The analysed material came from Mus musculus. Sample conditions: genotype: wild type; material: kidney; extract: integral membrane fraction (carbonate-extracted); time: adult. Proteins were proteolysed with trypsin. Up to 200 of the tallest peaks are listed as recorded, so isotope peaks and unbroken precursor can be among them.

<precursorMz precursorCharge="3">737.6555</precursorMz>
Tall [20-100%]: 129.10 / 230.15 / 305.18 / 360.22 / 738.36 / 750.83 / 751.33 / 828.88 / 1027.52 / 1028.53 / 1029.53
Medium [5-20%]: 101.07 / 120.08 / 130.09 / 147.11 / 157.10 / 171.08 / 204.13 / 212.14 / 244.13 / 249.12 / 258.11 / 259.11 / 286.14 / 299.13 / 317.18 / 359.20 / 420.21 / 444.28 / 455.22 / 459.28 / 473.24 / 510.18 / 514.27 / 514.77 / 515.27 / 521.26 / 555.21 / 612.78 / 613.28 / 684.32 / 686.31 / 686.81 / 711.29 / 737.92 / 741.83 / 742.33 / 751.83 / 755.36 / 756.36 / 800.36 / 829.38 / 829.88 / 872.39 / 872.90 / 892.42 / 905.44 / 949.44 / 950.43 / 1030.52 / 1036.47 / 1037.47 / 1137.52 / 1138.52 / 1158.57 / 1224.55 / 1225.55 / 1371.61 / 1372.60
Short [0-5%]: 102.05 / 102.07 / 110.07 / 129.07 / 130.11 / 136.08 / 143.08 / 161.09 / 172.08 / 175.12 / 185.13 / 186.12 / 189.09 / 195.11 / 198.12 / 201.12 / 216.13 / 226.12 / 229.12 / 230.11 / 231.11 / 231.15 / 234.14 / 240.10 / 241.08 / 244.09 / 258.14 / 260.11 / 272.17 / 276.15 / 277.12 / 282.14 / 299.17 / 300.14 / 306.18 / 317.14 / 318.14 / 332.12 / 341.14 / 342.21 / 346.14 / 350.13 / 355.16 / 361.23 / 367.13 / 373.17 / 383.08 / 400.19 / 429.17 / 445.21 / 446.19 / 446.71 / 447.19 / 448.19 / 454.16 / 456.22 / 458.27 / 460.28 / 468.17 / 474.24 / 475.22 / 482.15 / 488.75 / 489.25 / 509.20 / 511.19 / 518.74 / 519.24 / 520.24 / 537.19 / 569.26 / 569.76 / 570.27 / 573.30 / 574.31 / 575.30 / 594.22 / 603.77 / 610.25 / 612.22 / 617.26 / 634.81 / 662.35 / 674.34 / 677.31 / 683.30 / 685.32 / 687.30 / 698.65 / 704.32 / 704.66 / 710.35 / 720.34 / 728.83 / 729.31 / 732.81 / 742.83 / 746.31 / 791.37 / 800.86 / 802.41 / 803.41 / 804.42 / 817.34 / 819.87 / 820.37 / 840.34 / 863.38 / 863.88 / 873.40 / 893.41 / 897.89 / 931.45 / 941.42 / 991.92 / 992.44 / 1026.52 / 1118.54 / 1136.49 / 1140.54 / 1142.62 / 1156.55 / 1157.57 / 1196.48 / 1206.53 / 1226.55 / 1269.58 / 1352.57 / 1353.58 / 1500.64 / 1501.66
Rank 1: TKSC(+47.98)SGVEFSTSGHAYTDTGK
Confidence: strong, 90%
Competing matches: none close
Modifications: trioxidation on C4 | Elemental formula: C90H139N25O38S | Calculated mass: 2209.9434 Da | Share of listed intensity explained: 56% | Bond coverage: 19 of 20 | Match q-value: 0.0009 | Protein's organism: Mus musculus
Assignments: 102.05 -> immonium E, 110.07 -> immonium H, 120.08 -> immonium F, 129.10 -> y1-H2O, 130.09 -> y1-NH3, 130.11 -> y1-H2O isotope, 136.08 -> immonium Y, 147.11 -> y1, 157.10 -> internal-GV, 161.09 -> internal-ST-CO, 171.08 -> internal-ST-H2O, 172.08 -> internal-ST-H2O isotope, 186.12 -> y2-H2O, 189.09 -> internal-ST, 198.12 -> internal-KS-H2O, 201.12 -> internal-VE-CO, 204.13 -> y2, 212.14 -> b2-H2O, 216.13 -> internal-KS, 226.12 -> internal-SGV-H2O, 229.12 -> internal-VE, 230.15 -> b2, 231.15 -> b2 isotope, 244.13 -> internal-SGV, 249.12 -> internal-EF-CO, 277.12 -> internal-EF, 286.14 -> internal-GVE, 299.17 -> b3-H2O, 305.18 -> y3, 306.18 -> y3 isotope, 317.18 -> b3, 367.13 -> internal-KSC(+47.98), 373.17 -> internal-SGVE, 383.08 -> internal-SC(+47.98)SG, 420.21 -> y4, 446.71 -> y8++, 454.16 -> internal-KSC(+47.98)S, 468.17 -> b4, 475.22 -> y9++, 518.74 -> y10++, 519.24 -> y10++ isotope, 521.26 -> y5, 555.21 -> b5, 569.26 -> y11++, 569.76 -> y11++ isotope, 570.27 -> y11++ 2nd isotope, 594.22 -> b6-H2O, 603.77 -> y12-H2O++, 612.78 -> y12++, 613.28 -> y12++ isotope, 677.31 -> y13-H2O++, 683.30 -> a7, 684.32 -> y6, 685.32 -> y6 isotope, 686.31 -> y13++, 686.81 -> y13++ isotope, 711.29 -> b7, 741.83 -> y14-H2O++, 742.33 -> y14-H2O++ isotope, 742.83 -> y14-H2O++ 2nd isotope, 750.83 -> y14++, 751.33 -> y14++ isotope, 751.83 -> y14++ 2nd isotope, 755.36 -> y7, 756.36 -> y7 isotope, 800.36 -> y15++, 800.86 -> y15++ isotope, 819.87 -> y16-H2O++, 820.37 -> y16-H2O++ isotope, 828.88 -> y16++, 829.38 -> y16++ isotope, 829.88 -> y16++ 2nd isotope, 840.34 -> b8, 863.38 -> y17-H2O++, 863.88 -> y17-H2O++ isotope, 872.39 -> y17++, 872.90 -> y17++ isotope, 873.40 -> y17++ 2nd isotope, 892.42 -> y8, 949.44 -> y9, 950.43 -> y9 isotope, 1036.47 -> y10, 1037.47 -> y10 isotope, 1137.52 -> y11, 1138.52 -> y11 isotope, 1206.53 -> y12-H2O, 1224.55 -> y12, 1225.55 -> y12 isotope, 1226.55 -> y12 2nd isotope, 1371.61 -> y13